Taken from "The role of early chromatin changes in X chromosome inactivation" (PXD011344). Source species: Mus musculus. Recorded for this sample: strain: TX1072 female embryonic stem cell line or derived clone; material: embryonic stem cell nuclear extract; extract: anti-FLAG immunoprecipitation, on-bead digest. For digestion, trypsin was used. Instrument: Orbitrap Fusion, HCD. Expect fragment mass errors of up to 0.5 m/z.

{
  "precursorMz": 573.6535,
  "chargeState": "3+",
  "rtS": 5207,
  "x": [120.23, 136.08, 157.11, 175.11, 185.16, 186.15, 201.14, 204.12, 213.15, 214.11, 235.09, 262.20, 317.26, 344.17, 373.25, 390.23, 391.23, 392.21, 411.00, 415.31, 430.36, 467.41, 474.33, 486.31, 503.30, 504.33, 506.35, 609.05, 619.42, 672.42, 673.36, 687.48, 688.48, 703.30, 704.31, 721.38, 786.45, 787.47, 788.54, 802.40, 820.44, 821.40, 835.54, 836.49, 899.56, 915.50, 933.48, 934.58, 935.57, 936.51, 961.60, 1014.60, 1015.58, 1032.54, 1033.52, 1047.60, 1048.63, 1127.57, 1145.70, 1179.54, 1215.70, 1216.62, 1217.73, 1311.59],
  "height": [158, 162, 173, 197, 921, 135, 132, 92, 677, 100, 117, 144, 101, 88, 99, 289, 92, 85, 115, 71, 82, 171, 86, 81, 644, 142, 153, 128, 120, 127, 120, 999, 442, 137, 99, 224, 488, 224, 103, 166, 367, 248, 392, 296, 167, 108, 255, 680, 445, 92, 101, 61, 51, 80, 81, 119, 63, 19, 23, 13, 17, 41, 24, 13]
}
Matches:
1) FSQGATEVLVLALQSR [near certain]
Molecular formula: C76H127N21O24
Monoisotopic mass: 1717.9363 Da
Mass error: +1.4 ppm
Matched intensity: 52%
Cleavages seen: 10 of 15
Source protein: Actin filament-associated protein 1-like 1 (Afap1l1, Q8BZI0)
Residues: 286-301
Neutral mass: 1717.939 Da
Order not shown by the fragments: F1-S2, Q3-E7
Ions assigned:
y1 175.11
y2 262.20
y3 390.23
y4 503.30
y6 687.48
y7 786.45
y8 899.56
b2 235.09
b7 721.38
b8 820.44
b8++ 411.00
b9 933.48
b9++ 467.41
b10 1032.54
b11 1145.70
b12 1216.62
b12++ 609.05
y1-H2O 157.11
y3-NH3 373.25
y4-NH3 486.31
b7-H2O 703.30
b8-H2O 802.40
b9-H2O 915.50
b10-H2O 1014.60
y3 isotope 391.23
y4 isotope 504.33
y6 isotope 688.48
y7 isotope 787.47
b8 isotope 821.40
b12 isotope 1217.73